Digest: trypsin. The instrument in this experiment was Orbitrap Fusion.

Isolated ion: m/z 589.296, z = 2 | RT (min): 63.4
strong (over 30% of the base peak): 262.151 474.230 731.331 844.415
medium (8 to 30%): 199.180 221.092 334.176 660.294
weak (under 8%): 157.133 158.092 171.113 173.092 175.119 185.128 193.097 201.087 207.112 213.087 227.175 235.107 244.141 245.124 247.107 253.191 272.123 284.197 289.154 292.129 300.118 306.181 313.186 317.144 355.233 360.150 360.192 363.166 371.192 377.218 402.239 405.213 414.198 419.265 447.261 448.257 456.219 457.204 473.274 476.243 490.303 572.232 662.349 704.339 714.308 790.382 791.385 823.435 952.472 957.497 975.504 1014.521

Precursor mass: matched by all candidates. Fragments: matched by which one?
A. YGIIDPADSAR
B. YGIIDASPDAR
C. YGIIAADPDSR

Option C. The number of matched b and y ions is 8 for A, 8 for B and 11 for C.

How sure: 99%
Matched peaks:
* 175.119 = y1
* 262.151 = y2
* 474.230 = y4
* 660.294 = y6
* 731.331 = y7
* 844.415 = y8
* 957.497 = y9
* 1014.521 = y10
* 221.092 = b2
* 334.176 = b3
* 447.261 = b4
* 158.092 = y1-NH3
* 244.141 = y2-H2O
* 245.124 = y2-NH3
* 360.150 = y3-NH3
* 456.219 = y4-H2O
* 457.204 = y4-NH3
* 572.232 = y5-NH3
* 714.308 = y7-NH3
* 414.198 = y8-NH3 2+
* 193.097 = a2
* 306.181 = a3
* 419.265 = a4
* 157.133 = int(IA-CO)
* 171.113 = int(GI)
* 185.128 = int(IA)
* 199.180 = int(II-CO)
* 213.087 = int(DP)
* 227.175 = int(II)
* 284.197 = int(GII)
* 300.118 = int(PDS)
* 355.233 = int(GIIA)
* 371.192 = int(IAAD)